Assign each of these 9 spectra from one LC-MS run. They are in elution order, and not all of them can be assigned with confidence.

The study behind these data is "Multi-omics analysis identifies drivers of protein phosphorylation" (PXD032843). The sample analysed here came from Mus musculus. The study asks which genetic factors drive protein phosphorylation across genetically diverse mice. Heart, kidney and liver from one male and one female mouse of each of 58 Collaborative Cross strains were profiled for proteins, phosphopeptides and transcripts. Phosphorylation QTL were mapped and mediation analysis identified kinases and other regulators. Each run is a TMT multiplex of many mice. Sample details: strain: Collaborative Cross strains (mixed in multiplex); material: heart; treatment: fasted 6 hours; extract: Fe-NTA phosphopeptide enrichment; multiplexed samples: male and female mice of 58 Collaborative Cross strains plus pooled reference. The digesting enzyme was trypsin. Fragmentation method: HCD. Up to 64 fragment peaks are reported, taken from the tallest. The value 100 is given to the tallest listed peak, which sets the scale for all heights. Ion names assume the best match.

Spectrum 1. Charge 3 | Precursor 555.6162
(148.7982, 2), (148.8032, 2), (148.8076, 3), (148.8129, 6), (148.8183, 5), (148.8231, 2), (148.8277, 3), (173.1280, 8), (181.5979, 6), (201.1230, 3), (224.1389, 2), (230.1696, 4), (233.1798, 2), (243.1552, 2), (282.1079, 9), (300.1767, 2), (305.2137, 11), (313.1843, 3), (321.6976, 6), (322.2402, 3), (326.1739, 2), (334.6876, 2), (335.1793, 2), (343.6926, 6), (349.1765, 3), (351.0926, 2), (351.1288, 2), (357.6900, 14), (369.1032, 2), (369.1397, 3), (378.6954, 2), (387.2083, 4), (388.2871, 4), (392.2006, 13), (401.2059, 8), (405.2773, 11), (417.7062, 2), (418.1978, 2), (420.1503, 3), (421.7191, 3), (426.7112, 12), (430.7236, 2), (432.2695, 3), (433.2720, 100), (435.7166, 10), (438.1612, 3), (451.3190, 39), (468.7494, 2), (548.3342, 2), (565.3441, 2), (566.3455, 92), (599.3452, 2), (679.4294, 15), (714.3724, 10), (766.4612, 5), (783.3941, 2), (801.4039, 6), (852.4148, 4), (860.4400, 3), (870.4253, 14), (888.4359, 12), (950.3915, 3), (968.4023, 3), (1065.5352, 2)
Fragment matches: 451.3190 = y1 +K[TMTpro]; 566.3455 = y2 +D; 679.4294 = y3 +I; 766.4612 = y4 +S; 433.2720 = b1 +[TMTpro]-Q; 548.3342 = y2-H2O; 599.3452 = b3-H3PO4; 714.3724 = b4-H3PO4; 801.4039 = b5-H3PO4; 888.4359 = b6-H3PO4; 968.4023 = b6-H2O; 405.2773 = a1; 173.1280 = internal SI-CO; 201.1230 = internal SI; 305.2137 = cleaved tag
Rank 1: [TMTpro]-QPS[Phospho]DSSIDK[TMTpro], 99%

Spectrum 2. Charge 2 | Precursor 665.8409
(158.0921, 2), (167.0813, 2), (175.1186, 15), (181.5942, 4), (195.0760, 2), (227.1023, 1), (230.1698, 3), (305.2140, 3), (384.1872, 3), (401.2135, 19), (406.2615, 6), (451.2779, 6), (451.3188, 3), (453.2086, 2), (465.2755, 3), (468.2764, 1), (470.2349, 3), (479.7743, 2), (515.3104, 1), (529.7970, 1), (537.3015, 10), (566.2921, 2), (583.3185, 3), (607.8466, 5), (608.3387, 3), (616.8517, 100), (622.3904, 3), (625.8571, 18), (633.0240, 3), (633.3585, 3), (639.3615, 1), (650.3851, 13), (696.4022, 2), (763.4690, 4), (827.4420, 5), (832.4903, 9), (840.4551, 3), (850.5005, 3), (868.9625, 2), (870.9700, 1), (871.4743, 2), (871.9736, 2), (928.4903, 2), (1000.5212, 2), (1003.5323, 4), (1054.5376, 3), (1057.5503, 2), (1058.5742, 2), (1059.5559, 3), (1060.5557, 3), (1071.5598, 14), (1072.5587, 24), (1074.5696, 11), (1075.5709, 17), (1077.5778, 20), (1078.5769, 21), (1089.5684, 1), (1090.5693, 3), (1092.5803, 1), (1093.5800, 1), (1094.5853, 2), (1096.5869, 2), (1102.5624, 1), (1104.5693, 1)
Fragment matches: 175.1186 = y1 +R; 401.2135 = y3 +PE; 406.2615 = b1 +[TMTpro]-T; 537.3015 = b2 +M; 650.3851 = b3 +I; 763.4690 = b4 +I; 158.0921 = y1-NH3; 384.1872 = y3-NH3; 470.2349 = y4-H3PO4; 583.3185 = y5-H3PO4; 696.4022 = y6-H3PO4; 827.4420 = y7-H3PO4; 832.4903 = b5-H3PO4; 622.3904 = a3; 616.8517 = precursor-H3PO4^2; 227.1023 = internal PE; 305.2140 = cleaved tag
Rank 1: [TMTpro]-TMIIS[Phospho]PER, 99%

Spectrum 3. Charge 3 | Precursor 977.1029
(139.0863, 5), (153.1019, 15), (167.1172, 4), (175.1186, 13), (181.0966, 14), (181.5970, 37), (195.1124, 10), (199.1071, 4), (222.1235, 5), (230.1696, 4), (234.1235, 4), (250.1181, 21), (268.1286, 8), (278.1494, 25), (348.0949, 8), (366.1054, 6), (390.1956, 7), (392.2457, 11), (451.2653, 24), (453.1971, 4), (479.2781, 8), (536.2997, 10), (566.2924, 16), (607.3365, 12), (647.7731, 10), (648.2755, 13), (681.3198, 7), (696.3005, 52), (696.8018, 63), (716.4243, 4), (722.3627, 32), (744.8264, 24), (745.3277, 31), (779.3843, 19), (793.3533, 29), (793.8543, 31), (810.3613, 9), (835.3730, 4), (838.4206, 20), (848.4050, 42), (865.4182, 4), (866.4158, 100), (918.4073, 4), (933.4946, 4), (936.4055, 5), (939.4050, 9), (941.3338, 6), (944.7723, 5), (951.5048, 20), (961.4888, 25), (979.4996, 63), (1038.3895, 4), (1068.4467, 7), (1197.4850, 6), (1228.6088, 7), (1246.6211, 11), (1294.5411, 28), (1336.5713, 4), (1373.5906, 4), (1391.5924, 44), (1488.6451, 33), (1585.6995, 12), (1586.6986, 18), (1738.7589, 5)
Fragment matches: 175.1186 = y1 +R; 451.2653 = y3 +LY; 566.2924 = y4 +D; 681.3198 = y5 +D; 810.3613 = y6 +E; 939.4050 = y7 +E; 1068.4467 = y8 +E; 1197.4850 = y9 +E; 1294.5411 = y10 +P; 647.7731 = y10^2; 1391.5924 = y11 +P; 696.3005 = y11^2; 1488.6451 = y12 +P; 744.8264 = y12^2; 1585.6995 = y13 +P; 793.3533 = y13^2; 392.2457 = b1 +[TMTpro]-S; 479.2781 = b2 +S; 536.2997 = b3 +G; 607.3365 = b4 +A; 722.3627 = b5 +D; 779.3843 = b6 +G; 866.4158 = b7 +S; 979.4996 = b8 +L; 1373.5906 = y11-H2O; 848.4050 = b7-H2O; 961.4888 = b8-H2O; 1246.6211 = b11-H3PO4; 838.4206 = a7; 951.5048 = a8; 167.1172 = internal PP-CO; 195.1124 = internal PP; 348.0949 = internal PST[Phospho]-H2O; 366.1054 = internal PST[Phospho]; 453.1971 = internal PPEE; 648.2755 = y10^2 isotope; 696.8018 = y11^2 isotope; 745.3277 = y12^2 isotope; 793.8543 = y13^2 isotope; 1586.6986 = y13 isotope
Rank 1: [TMTpro]-SSGADGSLPST[Phospho]PPPPEEEEDDLYR, 65% or [TMTpro]-SSGADGSLPS[Phospho]TPPPPEEEEDDLYR, 35%

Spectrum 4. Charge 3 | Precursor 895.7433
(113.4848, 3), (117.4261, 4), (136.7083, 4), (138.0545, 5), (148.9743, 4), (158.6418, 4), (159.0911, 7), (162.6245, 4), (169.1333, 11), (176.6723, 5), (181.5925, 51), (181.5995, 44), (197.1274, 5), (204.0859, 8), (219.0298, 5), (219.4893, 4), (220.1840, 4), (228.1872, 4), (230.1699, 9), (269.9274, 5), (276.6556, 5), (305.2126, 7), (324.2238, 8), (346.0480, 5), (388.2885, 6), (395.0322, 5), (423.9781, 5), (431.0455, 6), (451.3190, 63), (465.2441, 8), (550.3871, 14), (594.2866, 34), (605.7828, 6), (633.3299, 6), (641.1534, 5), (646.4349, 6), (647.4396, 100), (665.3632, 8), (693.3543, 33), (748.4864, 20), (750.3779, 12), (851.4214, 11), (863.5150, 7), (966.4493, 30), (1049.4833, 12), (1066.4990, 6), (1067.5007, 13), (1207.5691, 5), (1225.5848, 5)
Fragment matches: 451.3190 = y1 +K[TMTpro]; 550.3871 = y2 +V; 647.4396 = y3 +P; 324.2238 = y3^2; 748.4864 = y4 +T; 863.5150 = y5 +D; 633.3299 = y8^2 +QC[Carbamidomethyl]N; 465.2441 = b1 +[TMTpro]-C[Carbamidomethyl]; 594.2866 = b2 +E; 693.3543 = b3 +V; 750.3779 = b4 +G; 851.4214 = b5 +T; 966.4493 = b6 +D; 1067.5007 = b7 +T; 1049.4833 = b7-H2O; 665.3632 = a3; 169.1333 = internal PV-CO; 197.1274 = internal PV; 159.0911 = imm W; 305.2126 = cleaved tag
Rank 1: [TMTpro]-C[Carbamidomethyl]EVGTDTWS[Phospho]QC[Carbamidomethyl]NDTPVK[TMTpro], 98%

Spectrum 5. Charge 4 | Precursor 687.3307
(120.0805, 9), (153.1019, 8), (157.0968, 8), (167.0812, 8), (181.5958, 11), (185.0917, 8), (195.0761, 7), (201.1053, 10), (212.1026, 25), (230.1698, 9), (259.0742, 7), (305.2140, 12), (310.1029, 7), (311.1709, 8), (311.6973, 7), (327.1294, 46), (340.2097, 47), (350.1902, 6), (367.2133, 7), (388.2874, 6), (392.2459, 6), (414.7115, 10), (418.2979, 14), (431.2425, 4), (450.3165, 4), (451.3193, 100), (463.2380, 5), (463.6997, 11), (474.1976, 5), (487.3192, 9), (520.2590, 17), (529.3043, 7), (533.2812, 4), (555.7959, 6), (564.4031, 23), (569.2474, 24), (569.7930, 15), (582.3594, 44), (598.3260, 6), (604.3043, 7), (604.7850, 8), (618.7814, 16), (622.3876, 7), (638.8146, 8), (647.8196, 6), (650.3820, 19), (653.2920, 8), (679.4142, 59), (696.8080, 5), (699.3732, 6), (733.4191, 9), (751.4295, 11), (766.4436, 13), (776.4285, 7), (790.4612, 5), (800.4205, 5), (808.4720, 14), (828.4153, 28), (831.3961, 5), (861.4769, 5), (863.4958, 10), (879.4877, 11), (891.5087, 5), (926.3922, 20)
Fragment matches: 451.3193 = y1 +K[TMTpro]; 582.3594 = y2 +M; 679.4142 = y3 +P; 340.2097 = y3^2; 766.4436 = y4 +S; 863.4958 = y5 +P; 392.2459 = b1 +[TMTpro]-S; 529.3043 = b2 +H; 926.3922 = b5 +S[Phospho]TE; 463.6997 = b5^2; 569.2474 = b7^2 +PN; 618.7814 = b8^2 +V; 598.3260 = b3-H3PO4; 699.3732 = b4-H3PO4; 350.1902 = b4-H3PO4^2; 828.4153 = b5-H3PO4; 414.7115 = b5-H3PO4^2; 463.2380 = b6-H3PO4^2; 520.2590 = b7-H3PO4^2; 569.7930 = b8-H3PO4^2; 653.2920 = b9-H2O^2; 696.8080 = b10-H2O^2; 157.0968 = internal PS-CO; 167.0812 = internal PS-H2O; 185.0917 = internal PS; 212.1026 = internal PN; 311.1709 = internal PNV; 327.1294 = internal PND; 474.1976 = internal FPND; 120.0805 = imm F; 305.2140 = cleaved tag
Rank 1: [TMTpro]-SHS[Phospho]TEPNVSSFPNDPSPMK[TMTpro], 90% or [TMTpro]-SHST[Phospho]EPNVSSFPNDPSPMK[TMTpro], 5%

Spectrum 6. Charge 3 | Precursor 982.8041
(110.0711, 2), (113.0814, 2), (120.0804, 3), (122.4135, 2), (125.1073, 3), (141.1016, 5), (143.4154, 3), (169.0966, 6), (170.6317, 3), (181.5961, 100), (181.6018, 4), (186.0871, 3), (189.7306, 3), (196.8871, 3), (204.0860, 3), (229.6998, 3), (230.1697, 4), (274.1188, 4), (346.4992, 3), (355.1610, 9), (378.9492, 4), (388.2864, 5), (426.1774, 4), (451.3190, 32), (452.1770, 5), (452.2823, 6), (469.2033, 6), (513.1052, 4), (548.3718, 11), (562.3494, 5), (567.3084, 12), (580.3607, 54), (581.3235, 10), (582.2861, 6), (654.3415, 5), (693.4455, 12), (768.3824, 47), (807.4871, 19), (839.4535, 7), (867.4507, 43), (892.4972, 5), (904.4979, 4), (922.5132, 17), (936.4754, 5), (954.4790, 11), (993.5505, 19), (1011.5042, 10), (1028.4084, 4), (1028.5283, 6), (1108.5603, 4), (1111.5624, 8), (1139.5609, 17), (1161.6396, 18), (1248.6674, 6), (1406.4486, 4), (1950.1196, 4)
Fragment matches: 451.3190 = y1 +K[TMTpro]; 580.3607 = y2 +E; 693.4455 = y3 +I; 807.4871 = y4 +N; 922.5132 = y5 +D; 993.5505 = y6 +A; 1161.6396 = y8 +PA; 581.3235 = y8^2; 1248.6674 = y9 +S; 452.2823 = b1 +[TMTpro]-F; 567.3084 = b2 +D; 654.3415 = b3 +S; 768.3824 = b4 +N; 867.4507 = b5 +V; 954.4790 = b6 +S; 1011.5042 = b7 +G; 1139.5609 = b8 +Q; 562.3494 = y2-H2O; 904.4979 = y5-H2O; 936.4754 = b6-H2O; 839.4535 = a5; 1111.5624 = a8; 141.1016 = internal PA-CO; 169.0966 = internal PA; 186.0871 = internal GQ; 355.1610 = internal PAAD; 469.2033 = internal PAADN; 582.2861 = internal PAADNI; 120.0804 = imm F
Rank 1: [TMTpro]-FDSNVSGQSS[Phospho]FGTSPAADNIEK[TMTpro], 50% or [TMTpro]-FDSNVSGQS[Phospho]SFGTSPAADNIEK[TMTpro], 25% or [TMTpro]-FDSNVSGQSSFGT[Phospho]SPAADNIEK[TMTpro], 10% or [TMTpro]-FDSNVSGQSSFGTS[Phospho]PAADNIEK[TMTpro], 10%

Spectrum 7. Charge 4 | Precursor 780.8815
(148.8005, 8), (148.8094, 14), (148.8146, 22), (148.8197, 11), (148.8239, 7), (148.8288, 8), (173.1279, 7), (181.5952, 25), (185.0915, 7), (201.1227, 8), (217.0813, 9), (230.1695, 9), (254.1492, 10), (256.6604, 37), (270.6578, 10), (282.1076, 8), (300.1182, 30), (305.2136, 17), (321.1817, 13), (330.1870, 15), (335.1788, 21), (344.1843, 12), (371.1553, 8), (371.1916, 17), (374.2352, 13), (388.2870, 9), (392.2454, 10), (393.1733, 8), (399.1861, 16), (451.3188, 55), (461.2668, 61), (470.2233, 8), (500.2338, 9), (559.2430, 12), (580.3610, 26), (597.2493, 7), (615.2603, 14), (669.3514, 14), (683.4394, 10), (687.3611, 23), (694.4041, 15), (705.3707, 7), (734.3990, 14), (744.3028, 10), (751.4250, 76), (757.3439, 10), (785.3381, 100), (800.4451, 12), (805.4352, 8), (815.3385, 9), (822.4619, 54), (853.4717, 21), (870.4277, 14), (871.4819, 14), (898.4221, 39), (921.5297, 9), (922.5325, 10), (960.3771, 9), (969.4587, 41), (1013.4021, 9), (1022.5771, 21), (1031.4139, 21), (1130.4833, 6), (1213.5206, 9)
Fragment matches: 451.3188 = y1 +K[TMTpro]; 580.3610 = y2 +E; 694.4041 = y3 +N; 751.4250 = y4 +G; 822.4619 = y5 +A; 921.5297 = y6 +V; 461.2668 = y6^2; 1022.5771 = y7 +T; 392.2454 = b1 +[TMTpro]-S; 559.2430 = b2 +S[Phospho]; 785.3381 = b4 +PE; 898.4221 = b5 +I; 969.4587 = b6 +A; 734.3990 = y4-NH3; 805.4352 = y5-NH3; 687.3611 = b4-H3PO4; 800.4451 = b5-H3PO4; 871.4819 = b6-H3PO4; 757.3439 = a4; 870.4277 = a5; 173.1279 = internal VT-CO; 185.0915 = internal PS; 201.1227 = internal VT; 217.0813 = internal TD; 282.1076 = internal PSD-H2O; 300.1182 = internal PSD; 371.1553 = internal APSD; 399.1861 = internal PSDV; 500.2338 = internal PSDVT; 615.2603 = internal PSDVTD; 305.2136 = cleaved tag; 922.5325 = y6 isotope
Rank 1: [TMTpro]-SS[Phospho]PEIAPSDVTDESEAVTVAGNEK[TMTpro], 95%

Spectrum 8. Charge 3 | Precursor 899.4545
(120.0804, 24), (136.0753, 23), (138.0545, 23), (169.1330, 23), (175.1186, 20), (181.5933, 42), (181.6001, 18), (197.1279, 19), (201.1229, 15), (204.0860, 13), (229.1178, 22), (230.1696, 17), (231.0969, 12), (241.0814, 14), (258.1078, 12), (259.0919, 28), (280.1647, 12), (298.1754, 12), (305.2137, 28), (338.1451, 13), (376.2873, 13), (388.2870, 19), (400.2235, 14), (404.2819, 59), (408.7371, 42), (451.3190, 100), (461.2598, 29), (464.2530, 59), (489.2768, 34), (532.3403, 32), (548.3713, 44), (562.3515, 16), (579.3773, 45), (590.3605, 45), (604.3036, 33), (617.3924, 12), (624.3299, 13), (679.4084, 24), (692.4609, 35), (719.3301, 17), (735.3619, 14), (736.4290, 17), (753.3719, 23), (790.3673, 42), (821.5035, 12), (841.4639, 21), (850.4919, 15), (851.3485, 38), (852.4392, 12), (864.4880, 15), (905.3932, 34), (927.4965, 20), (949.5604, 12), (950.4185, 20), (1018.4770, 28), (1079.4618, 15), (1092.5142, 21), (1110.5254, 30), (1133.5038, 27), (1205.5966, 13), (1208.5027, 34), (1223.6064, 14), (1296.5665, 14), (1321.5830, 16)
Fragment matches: 451.3190 = y1 +K[TMTpro]; 579.3773 = y2 +Q; 692.4609 = y3 +L; 821.5035 = y4 +E; 949.5604 = y5 +Q; 851.3485 = b4; 950.4185 = b5 +V; 1079.4618 = b6 +E; 1208.5027 = b7 +E; 1321.5830 = b8 +L; 562.3515 = y2-NH3; 624.3299 = b3-H3PO4; 753.3719 = b4-H3PO4; 852.4392 = b5-H3PO4; 1110.5254 = b7-H3PO4; 1223.6064 = b8-H3PO4; 280.1647 = internal PVT-H2O; 298.1754 = internal PVT; 136.0753 = imm Y; 305.2137 = cleaved tag
Rank 1: [TMTpro]-SS[Phospho]YEVEELPVTEQELQK[TMTpro], 80% or [TMTpro]-S[Phospho]SYEVEELPVTEQELQK[TMTpro], 20%

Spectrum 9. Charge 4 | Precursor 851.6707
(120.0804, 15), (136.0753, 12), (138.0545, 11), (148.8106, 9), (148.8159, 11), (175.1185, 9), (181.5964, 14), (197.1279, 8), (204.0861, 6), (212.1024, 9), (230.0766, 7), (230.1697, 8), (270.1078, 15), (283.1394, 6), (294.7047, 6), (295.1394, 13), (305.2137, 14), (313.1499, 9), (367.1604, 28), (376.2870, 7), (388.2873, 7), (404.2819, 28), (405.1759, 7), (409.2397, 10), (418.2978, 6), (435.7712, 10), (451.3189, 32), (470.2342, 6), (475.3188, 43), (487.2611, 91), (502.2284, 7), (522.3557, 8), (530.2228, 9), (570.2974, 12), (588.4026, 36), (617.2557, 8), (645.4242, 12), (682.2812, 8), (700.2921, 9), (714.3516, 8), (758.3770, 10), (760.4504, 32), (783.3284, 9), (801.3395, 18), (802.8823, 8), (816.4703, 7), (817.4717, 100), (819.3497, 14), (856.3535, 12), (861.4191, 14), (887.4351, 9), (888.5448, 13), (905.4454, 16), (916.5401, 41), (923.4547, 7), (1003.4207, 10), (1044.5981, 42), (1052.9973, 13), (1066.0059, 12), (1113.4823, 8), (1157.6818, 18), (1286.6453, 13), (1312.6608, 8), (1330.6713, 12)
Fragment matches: 175.1185 = y1 +R; 487.2611 = y5; 856.3535 = y8 +STT[Phospho]; 1003.4207 = y9 +F; 404.2819 = b1 +[TMTpro]-V; 475.3188 = b2 +A; 588.4026 = b3 +L; 645.4242 = b4 +G; 760.4504 = b5 +D; 817.4717 = b6 +G; 916.5401 = b7 +V; 1044.5981 = b8 +Q; 1157.6818 = b9 +L; 470.2342 = y5-NH3; 570.2974 = y6-H3PO4; 758.3770 = y8-H3PO4; 905.4454 = y9-H3PO4; 1330.6713 = y14-H3PO4; 376.2870 = a1; 888.5448 = a7; 212.1024 = internal PGG; 230.0766 = internal GDG; 270.1078 = internal PGD; 313.1499 = internal TPGG; 367.1604 = internal PPGD; 530.2228 = internal PPGDY; 617.2557 = internal PPGDYS; 120.0804 = imm F; 136.0753 = imm Y; 305.2137 = cleaved tag
Rank 1: [TMTpro]-VALGDGVQLPPGDYSTTPGGTLFSTT[Phospho]PGGTR, 90% or [TMTpro]-VALGDGVQLPPGDYSTTPGGTLFS[Phospho]TTPGGTR, 5%